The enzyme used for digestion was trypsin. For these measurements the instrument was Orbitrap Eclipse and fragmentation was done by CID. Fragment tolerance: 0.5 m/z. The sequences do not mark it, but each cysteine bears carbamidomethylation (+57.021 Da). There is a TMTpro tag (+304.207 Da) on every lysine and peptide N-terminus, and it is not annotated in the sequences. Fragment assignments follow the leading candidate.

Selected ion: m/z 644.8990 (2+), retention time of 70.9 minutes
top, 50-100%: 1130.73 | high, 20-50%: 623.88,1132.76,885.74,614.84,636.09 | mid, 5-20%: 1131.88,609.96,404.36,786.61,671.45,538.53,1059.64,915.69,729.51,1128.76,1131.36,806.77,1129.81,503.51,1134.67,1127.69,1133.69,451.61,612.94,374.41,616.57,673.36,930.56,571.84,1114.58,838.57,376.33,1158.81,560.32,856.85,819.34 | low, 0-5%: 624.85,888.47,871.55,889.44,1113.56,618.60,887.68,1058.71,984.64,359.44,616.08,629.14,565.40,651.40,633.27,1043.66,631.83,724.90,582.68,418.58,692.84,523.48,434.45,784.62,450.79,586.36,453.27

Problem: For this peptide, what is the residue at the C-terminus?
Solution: R = arginine.

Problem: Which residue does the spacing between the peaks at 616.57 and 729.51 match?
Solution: Observed difference: 112.94. Matching residue: leucine or isoleucine (L/I). Residue mass: 113.08.

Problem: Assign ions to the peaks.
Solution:
| m/z | ion |
|---|---|
| 374.41 | y3 |
| 560.32 | y5 |
| 885.74 | y8 |
| 404.36 | b1 |
| 503.51 | b2 |
| 616.57 | b3 |
| 729.51 | b4 |
| 915.69 | b6 |
| 376.33 | a1 |
| 887.68 | a6 |
| 786.61 | y7 or b5 |
| 636.09 | p-18^2 |

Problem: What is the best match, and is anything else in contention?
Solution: VVLIGEQAR
P(correct): 0.99

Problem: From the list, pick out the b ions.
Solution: b1, b2, b3, b4 and b6.

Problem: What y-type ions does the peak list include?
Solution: y3, y5 and y8.

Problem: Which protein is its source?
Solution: Guanylate cyclase soluble subunit alpha-1 (Gucy1a1, Q9ERL9), residues 412 to 420.

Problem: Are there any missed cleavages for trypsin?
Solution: Zero missed sites.